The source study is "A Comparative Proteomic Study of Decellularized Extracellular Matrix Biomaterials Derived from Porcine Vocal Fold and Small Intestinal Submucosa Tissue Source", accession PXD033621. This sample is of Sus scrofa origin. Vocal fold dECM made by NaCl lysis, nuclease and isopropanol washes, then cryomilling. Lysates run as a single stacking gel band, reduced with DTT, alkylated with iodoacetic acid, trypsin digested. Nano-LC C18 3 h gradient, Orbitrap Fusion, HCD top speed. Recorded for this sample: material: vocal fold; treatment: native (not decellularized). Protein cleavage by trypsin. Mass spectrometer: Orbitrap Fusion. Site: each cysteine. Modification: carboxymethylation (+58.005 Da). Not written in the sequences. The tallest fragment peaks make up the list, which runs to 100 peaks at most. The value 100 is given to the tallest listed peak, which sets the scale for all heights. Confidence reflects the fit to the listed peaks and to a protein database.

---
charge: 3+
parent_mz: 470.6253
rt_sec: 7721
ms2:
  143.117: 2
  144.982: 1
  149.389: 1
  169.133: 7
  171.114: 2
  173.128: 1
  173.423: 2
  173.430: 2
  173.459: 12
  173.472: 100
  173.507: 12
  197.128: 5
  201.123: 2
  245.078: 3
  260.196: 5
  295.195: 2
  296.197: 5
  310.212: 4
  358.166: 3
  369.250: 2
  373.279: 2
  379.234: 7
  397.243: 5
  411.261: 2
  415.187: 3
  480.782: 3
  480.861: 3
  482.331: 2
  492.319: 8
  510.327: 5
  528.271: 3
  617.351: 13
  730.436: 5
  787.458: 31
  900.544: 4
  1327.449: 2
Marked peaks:
  260.196 y2
  373.279 y3
  617.351 y5
  730.436 y6
  787.458 y7
  900.544 y8
  201.123 b2
  411.261 b4
  510.327 b5
  296.197 b3-H2O
  492.319 b5-H2O
  173.128 a2
  482.331 a5
  310.212 int LPV
  397.243 int SLPV
Proposed sequence: ISLPVIGLDEILK (prob. 99%)
Mods: none; Formula: C66H116N14O19; Calculated mass: 1408.8541 Da; Precursor error: -0.0 ppm; Matched intensity: 35%; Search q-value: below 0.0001; Neutral mass: 1408.854 Da; Order not shown by the fragments: I1-S2, L3-P4, D9-E10, L12-K13